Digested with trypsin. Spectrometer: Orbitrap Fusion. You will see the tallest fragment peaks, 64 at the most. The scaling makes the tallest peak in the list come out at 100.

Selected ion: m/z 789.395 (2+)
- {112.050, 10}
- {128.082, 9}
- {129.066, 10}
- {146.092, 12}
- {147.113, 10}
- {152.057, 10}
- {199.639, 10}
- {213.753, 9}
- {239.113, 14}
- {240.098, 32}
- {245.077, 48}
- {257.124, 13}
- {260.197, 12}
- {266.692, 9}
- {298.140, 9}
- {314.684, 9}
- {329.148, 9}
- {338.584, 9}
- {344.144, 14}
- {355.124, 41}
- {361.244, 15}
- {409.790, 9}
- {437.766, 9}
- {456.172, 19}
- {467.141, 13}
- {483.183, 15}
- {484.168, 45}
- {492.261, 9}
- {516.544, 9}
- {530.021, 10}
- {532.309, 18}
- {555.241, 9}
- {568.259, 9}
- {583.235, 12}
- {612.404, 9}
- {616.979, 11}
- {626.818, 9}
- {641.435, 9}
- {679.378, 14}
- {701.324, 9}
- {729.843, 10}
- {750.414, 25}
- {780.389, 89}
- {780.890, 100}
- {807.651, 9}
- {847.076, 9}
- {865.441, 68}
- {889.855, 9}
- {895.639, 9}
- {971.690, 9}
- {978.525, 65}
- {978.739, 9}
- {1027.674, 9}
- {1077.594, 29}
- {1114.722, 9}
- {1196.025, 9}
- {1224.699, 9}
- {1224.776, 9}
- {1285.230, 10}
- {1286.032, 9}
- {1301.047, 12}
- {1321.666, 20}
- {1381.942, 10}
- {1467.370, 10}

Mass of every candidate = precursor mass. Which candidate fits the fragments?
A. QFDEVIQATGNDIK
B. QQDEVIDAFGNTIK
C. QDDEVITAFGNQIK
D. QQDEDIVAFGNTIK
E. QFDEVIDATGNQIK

The answer is B. Matched ions (b and y): 2 for A, 11 for B, 2 for C, 9 for D and 2 for E.

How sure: firm, 99%
Ion assignments:
147.113 y1
239.113 b2-H2O
240.098 b2-NH3
245.077 internal DE
257.124 b2
260.197 y2
344.144 internal DEV
355.124 b3-NH3
361.244 y3
483.183 b4-H2O
484.168 b4-NH3
532.309 y5
583.235 b5-NH3
679.378 y6
750.414 y7
780.389 precursor-H2O(2+)
780.890 precursor-H2O(2+) iso1
865.441 y8
978.525 y9
1077.594 y10
1321.666 y12